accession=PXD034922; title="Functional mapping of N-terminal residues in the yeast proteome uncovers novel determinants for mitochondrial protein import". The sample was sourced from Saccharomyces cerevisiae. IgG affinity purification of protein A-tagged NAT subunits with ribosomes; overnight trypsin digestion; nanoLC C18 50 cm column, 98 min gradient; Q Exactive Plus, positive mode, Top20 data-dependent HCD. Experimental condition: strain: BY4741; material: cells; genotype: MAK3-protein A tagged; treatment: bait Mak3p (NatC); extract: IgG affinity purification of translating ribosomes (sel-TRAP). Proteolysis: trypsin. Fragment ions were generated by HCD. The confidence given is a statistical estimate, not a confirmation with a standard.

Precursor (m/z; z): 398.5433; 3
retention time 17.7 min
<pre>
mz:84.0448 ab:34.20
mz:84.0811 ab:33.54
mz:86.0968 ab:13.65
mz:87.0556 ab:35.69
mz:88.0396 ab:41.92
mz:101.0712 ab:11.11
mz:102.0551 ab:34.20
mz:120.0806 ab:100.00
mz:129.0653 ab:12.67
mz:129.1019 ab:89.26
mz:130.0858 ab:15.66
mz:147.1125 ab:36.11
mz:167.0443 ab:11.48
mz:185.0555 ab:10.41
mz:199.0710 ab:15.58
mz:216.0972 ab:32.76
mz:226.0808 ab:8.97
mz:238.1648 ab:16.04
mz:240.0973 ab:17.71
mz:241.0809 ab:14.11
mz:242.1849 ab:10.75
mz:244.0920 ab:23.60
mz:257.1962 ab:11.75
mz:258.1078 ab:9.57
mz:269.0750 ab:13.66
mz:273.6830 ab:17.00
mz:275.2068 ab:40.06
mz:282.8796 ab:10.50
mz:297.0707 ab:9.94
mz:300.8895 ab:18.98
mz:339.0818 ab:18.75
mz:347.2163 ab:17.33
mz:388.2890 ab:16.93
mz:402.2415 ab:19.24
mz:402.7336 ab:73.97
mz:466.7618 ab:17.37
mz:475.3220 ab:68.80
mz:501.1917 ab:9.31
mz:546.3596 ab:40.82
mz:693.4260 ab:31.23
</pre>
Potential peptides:
* NEEQFASIKK	confident, 99%
Modifications: none
Elemental formula: C52H84N14O18
Precursor error: -0.6 ppm
Matched intensity: 83%
Backbone bonds with an ion: 7 of 9
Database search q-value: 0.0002
Source protein: N-alpha-acetyltransferase 30 (MAK3, Q03503)
Residues: 12-21
Species: Saccharomyces cerevisiae
Precursor neutral mass: 1192.608 Da
Order taken from the database: N1-E2, E3-Q4
Assignments: 84.0448 = imm. E-H2O | 84.0811 = imm. K-NH3 | 86.0968 = imm. L/I | 87.0556 = a1 | 101.0712 = imm. Q | 102.0551 = imm. E | 120.0806 = imm. F | 129.1019 = y1-H2O | 130.0858 = y1-NH3 | 147.1125 = y1 | 216.0972 = a2 | 226.0808 = b2-H2O | 238.1648 = y4(2+) | 240.0973 = int(EQ-H2O) | 242.1849 = int(IK) | 244.0920 = b2 | 257.1962 = y2-H2O | 258.1078 = int(EQ) | 273.6830 = y5(2+) | 275.2068 = y2 | 347.2163 = y6(2+) | 388.2890 = y3 | 402.2415 = y7-H2O(2+) | 402.7336 = y7-NH3(2+) | 466.7618 = y8-H2O(2+) | 475.3220 = y4 | 501.1917 = b4 | 546.3596 = y5 | 693.4260 = y6